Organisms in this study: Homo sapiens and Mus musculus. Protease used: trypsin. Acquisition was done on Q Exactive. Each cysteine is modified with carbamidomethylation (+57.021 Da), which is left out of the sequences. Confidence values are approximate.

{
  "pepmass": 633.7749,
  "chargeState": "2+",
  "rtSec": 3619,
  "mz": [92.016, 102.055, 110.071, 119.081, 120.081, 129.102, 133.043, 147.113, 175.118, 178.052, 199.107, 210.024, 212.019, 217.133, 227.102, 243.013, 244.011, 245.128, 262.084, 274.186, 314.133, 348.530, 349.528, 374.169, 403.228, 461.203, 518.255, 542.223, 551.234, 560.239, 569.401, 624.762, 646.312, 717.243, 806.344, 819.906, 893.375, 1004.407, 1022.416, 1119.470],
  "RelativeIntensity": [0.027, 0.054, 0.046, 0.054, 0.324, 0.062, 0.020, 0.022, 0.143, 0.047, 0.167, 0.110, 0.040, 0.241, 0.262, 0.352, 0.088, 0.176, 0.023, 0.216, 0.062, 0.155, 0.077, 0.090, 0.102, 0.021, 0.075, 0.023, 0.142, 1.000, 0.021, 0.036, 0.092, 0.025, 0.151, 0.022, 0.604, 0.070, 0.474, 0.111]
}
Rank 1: FPESCQDEVR 99%
PTMs: only the fixed ones | Molecular formula: C52H79N15O20S | Calculated monoisotopic mass: 1265.5347 Da | Bonds covered: 9 of 9 | Neutral mass: 1265.535 Da
Matched peaks:
E immonium 102.06
F immonium 120.08
C(cam) immonium 133.04
y1 175.12
int PE-CO 199.11
a2 217.13
int PE 227.10
b2 245.13
y2 274.19
int PES 314.13
b3 374.17
y3 403.23
b4 461.20
y4 518.26
y9-H2O++ 551.23
y9++ 560.24
parent-H2O++ 624.76
y5 646.31
y6 806.34
y7 893.38
y8-H2O 1004.41
y8 1022.42
y9 1119.47